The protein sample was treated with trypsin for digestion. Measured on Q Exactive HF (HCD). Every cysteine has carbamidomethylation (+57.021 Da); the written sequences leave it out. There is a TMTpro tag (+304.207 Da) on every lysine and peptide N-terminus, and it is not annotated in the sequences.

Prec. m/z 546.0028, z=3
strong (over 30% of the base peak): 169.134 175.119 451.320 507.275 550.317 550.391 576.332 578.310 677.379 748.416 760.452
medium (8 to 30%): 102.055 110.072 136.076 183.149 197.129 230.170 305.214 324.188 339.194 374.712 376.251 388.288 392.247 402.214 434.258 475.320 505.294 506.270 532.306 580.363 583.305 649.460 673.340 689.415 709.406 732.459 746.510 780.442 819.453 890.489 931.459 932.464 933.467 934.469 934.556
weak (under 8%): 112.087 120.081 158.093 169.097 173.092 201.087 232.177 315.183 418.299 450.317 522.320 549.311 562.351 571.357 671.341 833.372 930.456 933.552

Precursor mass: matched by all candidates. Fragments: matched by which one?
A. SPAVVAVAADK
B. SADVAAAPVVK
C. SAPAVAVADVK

Option: B; peptide: SADVAAAPVVK.

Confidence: near certain, 99%
Fragment assignments:
| m/z | ion |
|---|---|
| 451.320 | y(1) +K |
| 550.391 | y(2) +V |
| 649.460 | y(3) +V |
| 746.510 | y(4) +P |
| 392.247 | b(1) +S |
| 578.310 | b(3) +AD |
| 677.379 | b(4) +V |
| 748.416 | b(5) +A |
| 819.453 | b(6) +A |
| 890.489 | b(7) +A |
| 550.317 | a(3) |
| 305.214 | cleaved tag |